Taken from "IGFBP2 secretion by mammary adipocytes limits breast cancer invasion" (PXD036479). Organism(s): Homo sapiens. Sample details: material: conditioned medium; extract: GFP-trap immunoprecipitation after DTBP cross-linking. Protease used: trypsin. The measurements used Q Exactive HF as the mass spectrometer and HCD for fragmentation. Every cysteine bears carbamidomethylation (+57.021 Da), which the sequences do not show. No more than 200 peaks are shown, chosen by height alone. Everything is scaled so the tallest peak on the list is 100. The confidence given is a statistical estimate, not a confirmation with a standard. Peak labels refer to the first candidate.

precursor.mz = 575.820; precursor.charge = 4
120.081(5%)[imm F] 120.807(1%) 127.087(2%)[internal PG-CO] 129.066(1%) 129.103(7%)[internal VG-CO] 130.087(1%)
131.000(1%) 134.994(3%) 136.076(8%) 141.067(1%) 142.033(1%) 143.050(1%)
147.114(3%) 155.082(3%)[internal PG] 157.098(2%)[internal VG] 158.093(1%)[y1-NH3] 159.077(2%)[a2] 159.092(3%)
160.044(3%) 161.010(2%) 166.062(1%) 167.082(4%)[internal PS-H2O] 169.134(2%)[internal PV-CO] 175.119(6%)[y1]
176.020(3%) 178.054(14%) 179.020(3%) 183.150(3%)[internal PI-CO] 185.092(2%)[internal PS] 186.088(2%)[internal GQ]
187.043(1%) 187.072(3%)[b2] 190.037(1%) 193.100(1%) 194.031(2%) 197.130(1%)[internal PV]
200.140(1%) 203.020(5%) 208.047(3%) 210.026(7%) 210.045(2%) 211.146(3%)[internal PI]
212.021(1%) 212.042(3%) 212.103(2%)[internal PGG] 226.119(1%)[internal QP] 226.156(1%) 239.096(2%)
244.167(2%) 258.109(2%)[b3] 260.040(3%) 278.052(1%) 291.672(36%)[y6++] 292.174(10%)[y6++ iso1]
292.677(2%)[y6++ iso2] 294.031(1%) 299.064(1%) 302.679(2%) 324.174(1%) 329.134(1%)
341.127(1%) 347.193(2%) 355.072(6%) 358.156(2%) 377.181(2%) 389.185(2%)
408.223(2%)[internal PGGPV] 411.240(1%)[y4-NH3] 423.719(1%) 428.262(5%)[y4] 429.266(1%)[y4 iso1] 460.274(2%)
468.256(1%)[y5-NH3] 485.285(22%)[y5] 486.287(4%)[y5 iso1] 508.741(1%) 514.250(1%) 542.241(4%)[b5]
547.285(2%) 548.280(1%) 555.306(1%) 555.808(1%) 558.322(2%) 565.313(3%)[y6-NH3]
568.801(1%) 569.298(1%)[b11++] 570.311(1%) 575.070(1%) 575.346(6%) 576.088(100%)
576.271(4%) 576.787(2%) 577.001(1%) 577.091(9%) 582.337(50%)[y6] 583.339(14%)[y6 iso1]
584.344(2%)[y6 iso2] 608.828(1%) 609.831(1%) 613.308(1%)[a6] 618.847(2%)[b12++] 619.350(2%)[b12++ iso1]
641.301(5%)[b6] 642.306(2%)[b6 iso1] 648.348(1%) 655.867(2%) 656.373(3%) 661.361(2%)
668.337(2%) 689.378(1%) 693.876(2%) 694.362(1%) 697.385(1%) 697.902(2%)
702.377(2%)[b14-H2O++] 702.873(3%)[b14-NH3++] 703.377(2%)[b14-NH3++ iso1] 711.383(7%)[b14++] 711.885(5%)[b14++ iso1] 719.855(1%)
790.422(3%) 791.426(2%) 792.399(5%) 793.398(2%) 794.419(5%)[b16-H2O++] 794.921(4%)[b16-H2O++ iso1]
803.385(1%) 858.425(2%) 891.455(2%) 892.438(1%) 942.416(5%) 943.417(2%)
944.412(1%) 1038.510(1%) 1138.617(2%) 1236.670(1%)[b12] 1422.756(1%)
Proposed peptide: GEAFHVGKTPIVGQPSIPGGPVR
Conf.: 99%
Intensity explained: 46%; Bond coverage: 11 of 22; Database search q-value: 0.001; From protein: Alpha-2-HS-glycoprotein (AHSG, P12763); Position in protein: 326-348